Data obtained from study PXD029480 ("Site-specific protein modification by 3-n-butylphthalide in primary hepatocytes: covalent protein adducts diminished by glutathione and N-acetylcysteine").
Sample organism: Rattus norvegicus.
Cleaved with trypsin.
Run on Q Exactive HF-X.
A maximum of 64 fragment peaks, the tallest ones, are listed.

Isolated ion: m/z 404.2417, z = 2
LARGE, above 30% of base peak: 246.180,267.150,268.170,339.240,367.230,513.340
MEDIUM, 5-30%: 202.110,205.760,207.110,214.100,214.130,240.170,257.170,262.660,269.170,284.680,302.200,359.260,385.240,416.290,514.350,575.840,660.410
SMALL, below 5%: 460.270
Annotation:
246.180,y2
359.260,y3
416.290,y4
513.340,y5
257.170,y5^2
660.410,y6
267.150,a2
Ranked matches: {"FFPGLVK": 0.99}
Modified residues: none
Formula: C42H62N8O8
Calculated mass: 806.4691 Da
Mass error: -0.3 ppm
Bond coverage: 5 of 6
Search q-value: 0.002
Protein match: Nucleoside diphosphate kinase B (Nme2, P19804)
Precursor neutral mass: 806.469 Da